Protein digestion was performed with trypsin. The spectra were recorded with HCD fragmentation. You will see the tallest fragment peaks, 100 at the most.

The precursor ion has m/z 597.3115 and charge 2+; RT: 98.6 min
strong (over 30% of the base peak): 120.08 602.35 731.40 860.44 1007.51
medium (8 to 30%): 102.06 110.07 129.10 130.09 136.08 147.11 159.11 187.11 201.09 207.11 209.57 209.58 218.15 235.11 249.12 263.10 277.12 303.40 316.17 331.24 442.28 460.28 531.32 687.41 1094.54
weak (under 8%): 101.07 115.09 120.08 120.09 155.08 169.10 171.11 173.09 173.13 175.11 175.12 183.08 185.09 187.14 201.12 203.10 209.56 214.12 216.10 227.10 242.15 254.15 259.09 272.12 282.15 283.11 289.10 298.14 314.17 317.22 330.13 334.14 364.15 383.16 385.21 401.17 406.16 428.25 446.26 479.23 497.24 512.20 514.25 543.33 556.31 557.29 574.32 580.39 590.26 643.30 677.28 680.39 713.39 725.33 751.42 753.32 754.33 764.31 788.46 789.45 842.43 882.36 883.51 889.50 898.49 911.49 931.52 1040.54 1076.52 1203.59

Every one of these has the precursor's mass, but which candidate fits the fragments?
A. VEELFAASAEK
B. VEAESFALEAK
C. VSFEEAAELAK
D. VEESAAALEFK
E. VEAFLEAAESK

C
Matched b and y fragment ions: 2 for A, 5 for B, 11 for C, 2 for D and 2 for E.

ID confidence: very strong, 99%
Assignments: 147.11 y1 +K; 218.15 y2 +A; 331.24 y3 +L; 460.28 y4 +E; 531.32 y5 +A; 602.35 y6 +A; 731.40 y7 +E; 860.44 y8 +E; 1007.51 y9 +F; 1094.54 y10 +S; 187.11 b2 +VS; 129.10 y1-H2O; 130.09 y1-NH3; 201.12 y2-NH3; 713.39 y7-H2O; 842.43 y8-H2O; 1076.52 y10-H2O; 169.10 b2-H2O; 316.17 b3-H2O; 159.11 a2; 173.09 EA-CO internal; 183.08 EA-H2O internal; 201.09 EA internal; 207.11 SF-CO internal; 235.11 SF internal; 249.12 FE-CO internal; 259.09 EE internal; 272.12 EAA internal; 277.12 FE internal; 314.17 AEL internal; 330.13 EEA internal; 364.15 SFE internal; 385.21 AAEL internal; 401.17 EEAA internal; 406.16 FEE internal; 102.06 immonium E; 120.08 immonium F